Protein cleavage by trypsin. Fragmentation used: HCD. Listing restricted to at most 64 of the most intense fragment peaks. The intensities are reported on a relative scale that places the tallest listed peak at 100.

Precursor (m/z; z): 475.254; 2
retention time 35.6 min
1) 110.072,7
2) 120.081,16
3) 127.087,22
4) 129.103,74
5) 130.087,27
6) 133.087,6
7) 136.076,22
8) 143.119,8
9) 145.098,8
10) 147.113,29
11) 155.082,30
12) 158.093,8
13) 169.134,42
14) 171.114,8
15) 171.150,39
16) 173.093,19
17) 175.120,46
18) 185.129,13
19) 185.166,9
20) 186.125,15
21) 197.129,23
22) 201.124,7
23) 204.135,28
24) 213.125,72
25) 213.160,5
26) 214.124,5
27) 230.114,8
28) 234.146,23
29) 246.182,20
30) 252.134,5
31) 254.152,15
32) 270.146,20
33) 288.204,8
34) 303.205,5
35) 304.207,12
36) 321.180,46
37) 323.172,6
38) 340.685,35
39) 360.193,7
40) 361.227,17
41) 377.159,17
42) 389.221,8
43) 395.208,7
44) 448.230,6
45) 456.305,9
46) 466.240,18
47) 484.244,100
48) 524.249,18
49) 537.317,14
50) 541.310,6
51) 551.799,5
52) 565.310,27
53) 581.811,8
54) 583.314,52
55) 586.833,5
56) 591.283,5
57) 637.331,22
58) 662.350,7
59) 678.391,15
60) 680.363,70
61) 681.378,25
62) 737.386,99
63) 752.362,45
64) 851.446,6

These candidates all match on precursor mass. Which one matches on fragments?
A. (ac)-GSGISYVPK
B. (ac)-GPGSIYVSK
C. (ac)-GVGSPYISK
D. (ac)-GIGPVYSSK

D ((ac)-GIGPVYSSK).

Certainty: firm
Assignments:
int. GP-CO: 127.087
y1-H2O: 129.103
y1-NH3: 130.087
imm(Y): 136.076
int. IG-CO: 143.119
y1: 147.113
int. GP: 155.082
int. PV-CO: 169.134
int. IG: 171.114
a2: 185.129
int. PV: 197.129
b2: 213.125
y2: 234.146
b3-H2O: 252.134
int. GPV: 254.152
b3: 270.146
y3: 321.180
y6++: 340.685
y7-H2O++: 360.193
y4: 484.244
y5: 583.314
y6-H2O: 662.350
y6: 680.363
y7: 737.386